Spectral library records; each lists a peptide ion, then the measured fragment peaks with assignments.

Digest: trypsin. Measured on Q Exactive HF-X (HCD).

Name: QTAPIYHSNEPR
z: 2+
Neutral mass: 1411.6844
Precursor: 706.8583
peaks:
101.072 = 0.050 (a1)
112.088 = 0.049 (imm R-NH3)
129.104 = 0.063
136.064 = 0.048
136.077 = 0.060 (imm Y)
147.115 = 0.038
175.121 = 0.150 (y1)
183.151 = 0.082
210.028 = 0.040
212.106 = 0.090 (b2-H2O)
213.089 = 0.038 (b2-NH3)
216.991 = 0.052
217.014 = 0.046
230.117 = 0.125 (b2)
244.169 = 0.051
262.154 = 0.342
272.174 = 0.314 (y2)
283.143 = 0.124 (b3-H2O)
297.123 = 0.067
300.921 = 0.110
300.963 = 0.057
301.153 = 0.052 (b3)
316.135 = 0.040
417.368 = 0.076
437.218 = 0.033
445.178 = 0.035
556.786 = 0.195 (y9(2+))
576.283 = 0.081
577.283 = 0.366
592.304 = 0.113 (y10(2+))
602.294 = 0.113 (y5)
643.363 = 0.140
688.315 = 1.000
697.853 = 0.269 (precursor-H2O(2+))
698.347 = 0.440 (precursor-NH3(2+))
739.357 = 0.172 (y6)
902.421 = 0.184 (y7)
1112.565 = 0.253 (y9)
1124.498 = 0.043 (b10-NH3)
1183.592 = 0.069 (y10)
Assignment confidence: firm, 99%